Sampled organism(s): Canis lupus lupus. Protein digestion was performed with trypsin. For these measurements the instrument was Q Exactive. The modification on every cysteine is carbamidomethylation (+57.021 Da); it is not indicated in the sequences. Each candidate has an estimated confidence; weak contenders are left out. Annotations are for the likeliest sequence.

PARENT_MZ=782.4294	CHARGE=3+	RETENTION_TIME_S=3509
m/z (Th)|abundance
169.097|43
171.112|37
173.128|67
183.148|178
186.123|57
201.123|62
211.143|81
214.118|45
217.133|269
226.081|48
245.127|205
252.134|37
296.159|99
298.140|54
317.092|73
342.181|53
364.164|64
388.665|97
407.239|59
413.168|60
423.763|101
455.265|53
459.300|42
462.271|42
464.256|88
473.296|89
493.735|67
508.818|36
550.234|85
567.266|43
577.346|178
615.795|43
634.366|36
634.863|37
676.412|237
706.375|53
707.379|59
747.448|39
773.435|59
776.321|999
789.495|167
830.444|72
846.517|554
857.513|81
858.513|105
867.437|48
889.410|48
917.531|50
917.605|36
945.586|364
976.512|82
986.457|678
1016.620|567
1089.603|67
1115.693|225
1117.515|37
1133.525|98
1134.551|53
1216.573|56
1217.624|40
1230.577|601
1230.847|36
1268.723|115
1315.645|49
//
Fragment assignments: 776.321 y7 | 986.457 y9 | 1230.577 y11 | 1016.620 b11 | 846.517 b9 | 945.586 b10 | 217.133 PF-CO internal | 676.412 b7 | 1115.693 b12 | 245.127 PF internal | 183.148 PI-CO internal | 577.346 b6 | 789.495 b8 | 423.763 b9 2+ | 1133.525 y10 | 388.665 y7 2+ | 473.296 b10 2+ | 464.256 b5 | 211.143 PI internal | 493.735 y9 2+ | 364.164 y3 | 413.168 PEAD internal | 407.239 b4 | 298.140 PEA internal | 342.181 PFP internal | 455.265 PFPI internal | 889.410 y8 | 615.795 y11 2+ | 567.266 y10 2+ | 171.112 b2 | 508.818 b11 2+
Peptide call: AVVHGIVLGVAVPFPIPEADGCK
Probability: 99%
Lower-ranked matches: none
Mods: only the fixed ones
Calculated mass: 2344.2613 Da
Mass error: +2.2 ppm
Explained intensity: 77%
Residues the ladder does not order: A1-V2, V3-H4, P17-D20, G21-K23